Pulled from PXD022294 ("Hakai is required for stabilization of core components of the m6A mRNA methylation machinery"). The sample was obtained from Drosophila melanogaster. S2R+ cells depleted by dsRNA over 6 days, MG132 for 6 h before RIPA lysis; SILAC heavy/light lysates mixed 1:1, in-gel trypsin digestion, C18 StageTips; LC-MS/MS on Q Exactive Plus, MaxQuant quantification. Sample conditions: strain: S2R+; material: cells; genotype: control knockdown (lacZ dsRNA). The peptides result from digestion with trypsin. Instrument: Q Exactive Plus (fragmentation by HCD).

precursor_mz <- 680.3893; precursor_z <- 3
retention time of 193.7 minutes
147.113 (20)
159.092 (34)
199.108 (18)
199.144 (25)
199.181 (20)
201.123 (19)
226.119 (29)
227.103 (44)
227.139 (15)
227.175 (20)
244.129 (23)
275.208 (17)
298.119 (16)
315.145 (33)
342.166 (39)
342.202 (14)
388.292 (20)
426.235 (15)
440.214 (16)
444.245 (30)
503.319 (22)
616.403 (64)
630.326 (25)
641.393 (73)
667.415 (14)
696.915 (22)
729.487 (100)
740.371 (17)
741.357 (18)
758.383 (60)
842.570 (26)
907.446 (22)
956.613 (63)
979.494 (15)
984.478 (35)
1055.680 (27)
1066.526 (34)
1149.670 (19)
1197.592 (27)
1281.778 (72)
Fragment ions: 147.11 (y(1)), 159.09 (imm. W), 199.18 (internal IL-CO), 201.12 (internal TV), 226.12 (b(2)-H2O), 227.10 (b(2)-NH3), 227.18 (internal IL), 244.13 (b(2)), 275.21 (y(2)), 315.15 (internal WQ), 342.20 (internal LLD), 388.29 (y(3)), 426.24 (b(4)-H2O), 440.21 (internal PEVN), 444.25 (b(4)), 503.32 (y(4)), 616.40 (y(5)), 630.33 (b(5)), 641.39 (y(11)^2+), 696.92 (y(12)-NH3^2+), 729.49 (y(6)), 740.37 (b(6)-H2O), 741.36 (b(6)-NH3), 758.38 (b(6)), 842.57 (y(7)), 956.61 (y(8)), 984.48 (b(8)), 1055.68 (y(9)), 1066.53 (b(9)-NH3), 1197.59 (b(10)), 1281.78 (y(11))
Candidate peptides:
  DKTVWQPEVNILLDLKK | secure
Mods: none; Matched intensity: 85%; Cleavages seen: 13 of 16; Source protein: Methionine--tRNA ligase, cytoplasmic (MetRS, A1ZBE9); Position in protein: 915-931; Protein's organism: Drosophila melanogaster; Precursor neutral mass: 2038.146 Da; Residues whose order the peaks leave open: D1-K2, T3-V4, P7-E8